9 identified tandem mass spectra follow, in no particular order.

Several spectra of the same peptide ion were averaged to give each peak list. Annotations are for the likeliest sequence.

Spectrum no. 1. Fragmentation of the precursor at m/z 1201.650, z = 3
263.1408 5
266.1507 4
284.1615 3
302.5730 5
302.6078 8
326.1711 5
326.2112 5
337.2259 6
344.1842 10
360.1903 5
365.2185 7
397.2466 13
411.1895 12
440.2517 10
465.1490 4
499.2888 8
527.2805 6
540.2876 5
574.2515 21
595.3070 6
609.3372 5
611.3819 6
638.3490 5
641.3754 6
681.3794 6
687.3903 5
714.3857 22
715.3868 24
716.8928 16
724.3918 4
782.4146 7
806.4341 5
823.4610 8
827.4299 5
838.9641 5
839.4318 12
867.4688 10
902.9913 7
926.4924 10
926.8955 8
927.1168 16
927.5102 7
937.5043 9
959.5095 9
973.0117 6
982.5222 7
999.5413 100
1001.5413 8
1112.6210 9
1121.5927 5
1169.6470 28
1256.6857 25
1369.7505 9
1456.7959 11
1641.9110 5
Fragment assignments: y(7) at 641.3754; y(10) +PFN at 999.5413; y(11) +I at 1112.6210; y(12) +G at 1169.6470; y(13) +S at 1256.6857; y(14) +L at 1369.7505; y(15) +S at 1456.7959; y(24)^2+ at 1121.5927; b(5) at 499.2888; b(7) +PQ at 724.3918; b(8) +V at 823.4610; b(9) +N at 937.5043; y(6)-NH3^2+ at 284.1615; y(10)-NH3 at 982.5222; y(20)-H2O^2+ at 926.4924; b(8)-NH3 at 806.4341; int(PDI) at 326.1711
Candidate: VVSVNPQVNPDIVAMIGASAALSLSGIPFNGPIGAAR
Certainty: 0.90
PTMs: none
Theoretical neutral mass: 3601.9290 Da
Matched intensity: 44%
Residues the ladder does not order: V1-N5, P6-Q7, P10-V13, A14-L22, P28-N30, G31-R37

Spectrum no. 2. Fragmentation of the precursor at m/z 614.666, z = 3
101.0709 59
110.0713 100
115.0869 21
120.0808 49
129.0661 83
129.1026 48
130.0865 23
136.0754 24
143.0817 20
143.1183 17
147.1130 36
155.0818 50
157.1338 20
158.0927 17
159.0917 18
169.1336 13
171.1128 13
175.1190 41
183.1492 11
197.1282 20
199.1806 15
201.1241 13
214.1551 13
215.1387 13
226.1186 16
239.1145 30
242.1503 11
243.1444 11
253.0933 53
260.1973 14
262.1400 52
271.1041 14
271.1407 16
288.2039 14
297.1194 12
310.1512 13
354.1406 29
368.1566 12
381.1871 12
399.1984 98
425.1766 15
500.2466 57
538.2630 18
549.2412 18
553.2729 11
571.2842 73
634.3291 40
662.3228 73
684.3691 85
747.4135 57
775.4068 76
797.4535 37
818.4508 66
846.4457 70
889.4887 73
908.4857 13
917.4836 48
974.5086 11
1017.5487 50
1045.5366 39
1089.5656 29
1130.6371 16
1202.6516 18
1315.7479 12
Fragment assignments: y(1) +K at 147.1130; y(10) at 1089.5656; y(11) +L at 1202.6516; y(12) +L at 1315.7479; b(2) +AG at 129.0661; b(4) +AA at 271.1407; y(1)-H2O at 129.1026; y(1)-NH3 at 130.0865; b(5)-NH3 at 368.1566; a(2) at 101.0709; a(4) at 243.1444; Imm-H at 110.0713
Candidate: AGAANAALLAAQILATHDK and a sodium ion in place of a proton (+21.982 Da), position not fixed by the fragments
Certainty: 0.90

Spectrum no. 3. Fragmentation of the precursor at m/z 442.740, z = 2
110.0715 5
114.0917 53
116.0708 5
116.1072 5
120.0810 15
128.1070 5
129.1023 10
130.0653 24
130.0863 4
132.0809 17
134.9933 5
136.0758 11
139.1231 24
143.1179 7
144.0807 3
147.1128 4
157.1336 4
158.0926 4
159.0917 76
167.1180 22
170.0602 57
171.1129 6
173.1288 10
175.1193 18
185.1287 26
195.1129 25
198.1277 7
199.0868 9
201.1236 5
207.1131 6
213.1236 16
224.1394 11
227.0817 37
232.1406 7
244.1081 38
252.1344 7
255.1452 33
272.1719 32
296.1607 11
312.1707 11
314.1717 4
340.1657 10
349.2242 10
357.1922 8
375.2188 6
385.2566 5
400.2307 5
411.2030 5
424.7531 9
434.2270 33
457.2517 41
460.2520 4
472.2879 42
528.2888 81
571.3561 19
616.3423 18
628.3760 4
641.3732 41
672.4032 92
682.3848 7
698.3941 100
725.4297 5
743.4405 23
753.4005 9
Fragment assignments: y(1) +R at 175.1193; y(2) +P at 272.1719; y(3) +Q at 400.2307; y(4) +G at 457.2517; y(5) +A at 528.2888; y(6) +L at 641.3732; y(7) +G at 698.3941; b(2) +WG at 244.1081; b(3) +L at 357.1922; y(1)-NH3 at 158.0926; y(2)-NH3 at 255.1452; precursor-NH3^2+ at 434.2270; int(GL-CO) at 143.1179; int(LA-CO) at 157.1336; int(GL) at 171.1129; int(LA) at 185.1287; Imm-W at 159.0917
Candidate: WGLAGQPR
Certainty: 0.99
PTMs: none
Theoretical neutral mass: 883.4664 Da
Matched intensity: 44%
Residues the ladder does not order: none

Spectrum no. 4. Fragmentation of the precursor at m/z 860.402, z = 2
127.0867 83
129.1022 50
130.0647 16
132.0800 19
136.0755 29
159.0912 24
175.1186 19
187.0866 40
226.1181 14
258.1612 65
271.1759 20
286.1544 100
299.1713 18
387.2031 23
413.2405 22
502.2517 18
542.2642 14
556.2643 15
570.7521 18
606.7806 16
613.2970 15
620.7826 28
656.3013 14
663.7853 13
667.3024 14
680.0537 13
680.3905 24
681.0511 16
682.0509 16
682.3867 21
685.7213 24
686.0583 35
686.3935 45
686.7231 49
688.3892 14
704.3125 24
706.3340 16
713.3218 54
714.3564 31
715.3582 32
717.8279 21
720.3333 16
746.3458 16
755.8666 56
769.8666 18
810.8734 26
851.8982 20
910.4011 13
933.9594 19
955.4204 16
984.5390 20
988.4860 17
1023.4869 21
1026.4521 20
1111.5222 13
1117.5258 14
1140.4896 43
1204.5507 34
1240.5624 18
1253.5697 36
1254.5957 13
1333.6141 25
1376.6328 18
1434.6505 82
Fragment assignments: y(7) at 746.3458; y(9) +KN at 988.4860; y(10) +E at 1117.5258; y(11) +S at 1204.5507; y(12) +E at 1333.6141; y(12)^2+ at 667.3024; y(13) +T at 1434.6505; y(13)^2+ at 717.8279; y(14)^2+ +W at 810.8734; b(2) +VW at 286.1544; b(3) +T at 387.2031; b(9) at 1111.5222; b(9)^2+ at 556.2643; b(10) +E at 1240.5624; b(10)^2+ at 620.7826; b(11)^2+ +A at 656.3013; b(13)^2+ +GG at 713.3218; b(14)^2+ +I at 769.8666; b(13)-H2O^2+ at 704.3125; a(2) at 258.1612; precursor-NH3^2+ at 851.8982; int(AGGI) at 299.1713; Imm-Y at 136.0755; Imm-W at 159.0912
Candidate: VWTESEKNHEAGGIY
Certainty: 0.99
PTMs: none
Theoretical neutral mass: 1718.7900 Da
Matched intensity: 41%
Residues the ladder does not order: K7-N8

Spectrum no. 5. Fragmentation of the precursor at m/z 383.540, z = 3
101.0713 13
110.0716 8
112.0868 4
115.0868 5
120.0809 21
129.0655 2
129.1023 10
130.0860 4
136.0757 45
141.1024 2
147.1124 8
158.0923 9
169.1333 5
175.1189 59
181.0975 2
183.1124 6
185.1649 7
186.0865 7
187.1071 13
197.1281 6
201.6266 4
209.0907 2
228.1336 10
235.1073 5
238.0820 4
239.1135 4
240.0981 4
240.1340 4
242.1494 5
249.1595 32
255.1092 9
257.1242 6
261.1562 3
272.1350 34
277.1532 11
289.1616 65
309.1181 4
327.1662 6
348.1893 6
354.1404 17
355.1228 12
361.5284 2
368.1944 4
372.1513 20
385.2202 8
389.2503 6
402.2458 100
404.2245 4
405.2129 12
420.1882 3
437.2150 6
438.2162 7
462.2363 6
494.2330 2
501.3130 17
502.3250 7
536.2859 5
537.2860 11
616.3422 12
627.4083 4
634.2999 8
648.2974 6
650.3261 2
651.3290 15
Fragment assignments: y(1) +R at 175.1189; y(2) +N at 289.1616; y(3) +I at 402.2458; y(3)^2+ at 201.6266; y(4) +V at 501.3130; y(5) +D at 616.3422; b(2) +YI at 277.1532; b(3) +Q at 405.2129; b(4) +G at 462.2363; b(6) +AD at 648.2974; y(1)-NH3 at 158.0923; y(2)-NH3 at 272.1350; y(3)-NH3 at 385.2202; a(2) at 249.1595; int(GA) at 129.0655; int(QG) at 186.0865; int(IN) at 228.1336; int(IQ) at 242.1494; int(QGA) at 257.1242; int(QGAD) at 372.1513; Imm-Q at 101.0713; Imm-R-NH3 at 112.0868; Imm-Y at 136.0757; y(4) iso1 at 502.3250
Candidate: YIQGADVINR
Certainty: 0.99
PTMs: none
Theoretical neutral mass: 1147.5986 Da
Matched intensity: 66%
Residues the ladder does not order: Y1-I2

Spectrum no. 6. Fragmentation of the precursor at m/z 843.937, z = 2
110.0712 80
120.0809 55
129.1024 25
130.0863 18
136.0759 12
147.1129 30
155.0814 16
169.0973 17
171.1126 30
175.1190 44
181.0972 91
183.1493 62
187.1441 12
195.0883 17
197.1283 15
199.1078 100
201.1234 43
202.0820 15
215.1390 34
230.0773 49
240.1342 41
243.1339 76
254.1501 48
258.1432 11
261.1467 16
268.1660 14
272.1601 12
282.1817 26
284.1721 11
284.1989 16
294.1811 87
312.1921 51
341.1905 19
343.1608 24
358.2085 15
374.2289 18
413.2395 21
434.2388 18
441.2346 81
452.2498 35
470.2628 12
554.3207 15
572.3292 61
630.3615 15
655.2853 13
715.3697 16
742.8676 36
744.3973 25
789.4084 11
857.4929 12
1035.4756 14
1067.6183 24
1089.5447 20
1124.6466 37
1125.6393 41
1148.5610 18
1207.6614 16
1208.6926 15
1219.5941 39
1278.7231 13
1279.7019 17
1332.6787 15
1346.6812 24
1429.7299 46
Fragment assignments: y(1) +K at 147.1129; y(2) +H at 284.1721; y(3) +G at 341.1905; y(9) at 1035.4756; y(10) +L at 1148.5610; y(11) +A at 1219.5941; y(12) +I at 1332.6787; y(13) +P at 1429.7299; y(13)^2+ at 715.3697; b(3) +GSL at 258.1432; b(13) at 1346.6812; y(1)-H2O at 129.1024; y(1)-NH3 at 130.0863; b(3)-H2O at 240.1342; Imm-H at 110.0712
Candidate: GSLPIALDEVITDGHK + a sodium ion in place of a proton (+21.982 Da) (site open)
Certainty: 0.99

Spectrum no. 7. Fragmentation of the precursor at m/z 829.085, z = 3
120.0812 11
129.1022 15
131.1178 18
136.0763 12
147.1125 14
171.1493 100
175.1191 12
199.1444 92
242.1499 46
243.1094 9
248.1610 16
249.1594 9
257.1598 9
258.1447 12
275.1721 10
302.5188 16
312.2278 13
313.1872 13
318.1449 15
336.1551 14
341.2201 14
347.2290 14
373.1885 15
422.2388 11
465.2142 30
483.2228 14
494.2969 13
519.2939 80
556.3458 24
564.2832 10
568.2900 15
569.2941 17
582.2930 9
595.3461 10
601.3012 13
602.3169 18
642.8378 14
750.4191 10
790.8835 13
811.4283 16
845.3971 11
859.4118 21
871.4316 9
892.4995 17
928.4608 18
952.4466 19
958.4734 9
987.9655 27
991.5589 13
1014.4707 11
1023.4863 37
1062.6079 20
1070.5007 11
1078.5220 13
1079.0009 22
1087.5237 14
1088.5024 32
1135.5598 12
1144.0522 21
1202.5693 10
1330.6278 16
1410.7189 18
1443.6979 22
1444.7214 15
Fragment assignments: y(1) +K at 147.1125; y(2) +Q at 275.1721; y(3) +F at 422.2388; y(4) +P at 519.2939; y(8) at 871.4316; y(9) +G at 928.4608; y(10) +C(cam) at 1088.5024; y(11)^2+ +I at 601.3012; y(12) +E at 1330.6278; y(13) +L at 1443.6979; y(14)^2+ +H at 790.8835; y(15)^2+ +H at 859.4118; y(17)^2+ +AD at 952.4466; y(18)^2+ +A at 987.9655; y(19)^2+ +A at 1023.4863; y(20)^2+ +Q at 1087.5237; y(21)^2+ +L at 1144.0522; b(2) +VV at 199.1444; b(3) +L at 312.2278; b(12)^2+ at 642.8378; y(1)-H2O at 129.1022; y(2)-H2O at 257.1598; y(2)-NH3 at 258.1447; y(19)-H2O^2+ at 1014.4707; y(20)-H2O^2+ at 1078.5220; y(20)-NH3^2+ at 1079.0009; y(21)-NH3^2+ at 1135.5598; b(5)-NH3 at 494.2969; b(8)-H2O at 750.4191; a(2) at 171.1493; int(LQ) at 242.1499; int(LQA) at 313.1872; int(VLQ) at 341.2201; int(PFQ) at 373.1885; Imm-F at 120.0812; y(13) iso1 at 1444.7214
Candidate: VVLQAAADHHLEIC(cam)GGGTHPFQK
Certainty: 0.99
PTMs: carbamidomethylation on C14
Theoretical neutral mass: 2484.2332 Da
Matched intensity: 67%
Residues the ladder does not order: A7-D8, G16-H19

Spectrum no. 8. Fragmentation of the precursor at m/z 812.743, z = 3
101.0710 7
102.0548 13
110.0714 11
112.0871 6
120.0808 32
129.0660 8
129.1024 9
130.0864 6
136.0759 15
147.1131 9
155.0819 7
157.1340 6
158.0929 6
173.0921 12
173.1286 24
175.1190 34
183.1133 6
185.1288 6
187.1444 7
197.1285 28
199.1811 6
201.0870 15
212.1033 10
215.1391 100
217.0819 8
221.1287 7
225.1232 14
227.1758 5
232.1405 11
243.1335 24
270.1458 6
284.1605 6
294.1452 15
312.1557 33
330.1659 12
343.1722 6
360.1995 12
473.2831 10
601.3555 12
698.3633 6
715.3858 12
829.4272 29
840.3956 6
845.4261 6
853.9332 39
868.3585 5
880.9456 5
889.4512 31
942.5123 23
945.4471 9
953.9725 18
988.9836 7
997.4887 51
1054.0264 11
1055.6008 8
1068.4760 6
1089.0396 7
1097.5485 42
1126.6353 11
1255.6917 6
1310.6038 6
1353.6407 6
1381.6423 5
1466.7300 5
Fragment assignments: y(1) +R at 175.1190; y(2) +G at 232.1405; y(3) +Q at 360.1995; y(4) +I at 473.2831; y(6) +NQ at 715.3858; y(7) +N at 829.4272; y(8) +I at 942.5123; y(9) +I at 1055.6008; y(10) +A at 1126.6353; y(15)^2+ at 853.9332; y(16)^2+ +A at 889.4512; y(17)^2+ +E at 953.9725; y(18)^2+ +S at 997.4887; y(19)^2+ +L at 1054.0264; y(20)^2+ +S at 1097.5485; b(2) +EI at 243.1335; b(3) +S at 330.1659; y(1)-NH3 at 158.0929; y(3)-NH3 at 343.1722; y(6)-NH3 at 698.3633; y(15)-NH3^2+ at 845.4261; y(16)-NH3^2+ at 880.9456; y(18)-NH3^2+ at 988.9836; y(20)-NH3^2+ at 1089.0396; b(2)-H2O at 225.1232; b(3)-H2O at 312.1557; a(1) at 102.0548; a(2) at 215.1391; int(AI-CO) at 157.1340; int(EA-CO) at 173.0921; int(AI) at 185.1288; int(II-CO) at 199.1811; int(EA) at 201.0870; int(PN) at 212.1033; int(SE) at 217.0819; int(II) at 227.1758; Imm-Q at 101.0710; Imm-R-NH3 at 112.0871; Imm-F at 120.0808
Candidate: EISLSEAPNFAEAIINNQIQGR plus a sodium ion in place of a proton (+21.982 Da), site not determined
Certainty: 0.99

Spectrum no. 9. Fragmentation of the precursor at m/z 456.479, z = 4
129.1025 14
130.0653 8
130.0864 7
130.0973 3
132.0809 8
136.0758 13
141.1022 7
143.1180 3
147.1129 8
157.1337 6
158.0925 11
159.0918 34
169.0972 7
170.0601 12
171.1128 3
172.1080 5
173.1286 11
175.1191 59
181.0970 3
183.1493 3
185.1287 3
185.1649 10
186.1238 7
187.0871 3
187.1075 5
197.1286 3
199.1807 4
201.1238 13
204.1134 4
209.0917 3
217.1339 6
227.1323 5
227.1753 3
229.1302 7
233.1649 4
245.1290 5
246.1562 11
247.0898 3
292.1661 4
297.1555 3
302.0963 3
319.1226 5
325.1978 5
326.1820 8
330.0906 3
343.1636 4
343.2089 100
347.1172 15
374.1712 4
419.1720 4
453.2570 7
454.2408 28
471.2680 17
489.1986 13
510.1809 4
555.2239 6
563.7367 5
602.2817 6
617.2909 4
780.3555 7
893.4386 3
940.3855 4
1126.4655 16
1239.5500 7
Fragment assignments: y(1) +R at 175.1191; y(2) +A at 246.1562; y(3) +P at 343.2089; y(3)^2+ at 172.1080; y(4) +Q at 471.2680; b(2) +WC(cam) at 347.1172; b(3) +Y at 510.1809; b(8) at 1126.4655; b(8)^2+ at 563.7367; b(9) +L at 1239.5500; y(1)-NH3 at 158.0925; y(2)-NH3 at 229.1302; y(3)-H2O at 325.1978; y(3)-NH3 at 326.1820; y(4)-H2O at 453.2570; y(4)-NH3 at 454.2408; b(8)-NH3^2+ at 555.2239; a(2) at 319.1226; int(PA-CO) at 141.1022; int(PA) at 169.0972; int(LI-CO) at 199.1807; int(PF-CO) at 217.1339; int(LI) at 227.1753; int(PF) at 245.1290; int(YK) at 292.1661; int(QPA) at 297.1555; int(PFE) at 374.1712; int(PFED) at 489.1986; int(PFEDL) at 602.2817; Imm-Y at 136.0758; Imm-W at 159.0918
Candidate: WC(cam)YKPFEDLIQPAR
Certainty: 0.99
PTMs: carbamidomethylation on C2
Theoretical neutral mass: 1821.8872 Da
Matched intensity: 70%
Residues the ladder does not order: W1-C2, K4-D8

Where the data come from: Sample: Escherichia coli. The data were collected using HCD fragmentation.